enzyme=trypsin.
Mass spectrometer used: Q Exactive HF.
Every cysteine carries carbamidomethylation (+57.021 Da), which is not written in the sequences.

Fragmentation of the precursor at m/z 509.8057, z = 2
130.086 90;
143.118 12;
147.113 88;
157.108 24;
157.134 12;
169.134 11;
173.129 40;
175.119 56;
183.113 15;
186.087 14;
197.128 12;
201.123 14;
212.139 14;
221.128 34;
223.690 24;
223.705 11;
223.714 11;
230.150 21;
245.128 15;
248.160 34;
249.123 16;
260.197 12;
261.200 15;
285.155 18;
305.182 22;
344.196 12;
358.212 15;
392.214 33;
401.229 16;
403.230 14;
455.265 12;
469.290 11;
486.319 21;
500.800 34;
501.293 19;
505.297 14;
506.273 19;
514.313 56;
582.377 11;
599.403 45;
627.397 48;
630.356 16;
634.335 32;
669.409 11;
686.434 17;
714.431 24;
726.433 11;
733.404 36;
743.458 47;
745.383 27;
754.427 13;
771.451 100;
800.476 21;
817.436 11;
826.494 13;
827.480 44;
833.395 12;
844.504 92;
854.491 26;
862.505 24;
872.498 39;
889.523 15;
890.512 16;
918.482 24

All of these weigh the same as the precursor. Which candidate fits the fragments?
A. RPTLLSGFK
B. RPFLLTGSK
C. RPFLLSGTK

C = RPFLLSGTK.

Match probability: 99%
Fragment annotation: 771.45 (b7), 844.50 (a8), 130.09 (y1-17), 147.11 (y1), 514.31 (b4), 627.40 (b5), 743.46 (a7), 599.40 (a5), 173.13 (LS-28 internal), 872.50 (b8), 500.80 (p-18^2), 248.16 (y2), 392.21 (y4), 854.49 (b8-18), 862.51 (y8), 714.43 (b6), 305.18 (y3), 230.15 (y2-18), 486.32 (a4), 501.29 (p-17^2), 686.43 (a6), 401.23 (b3), 183.11 (LS-18 internal), 245.13 (PF internal), 358.21 (PFL internal), 505.30 (y5), 201.12 (LS internal), 754.43 (b7-17)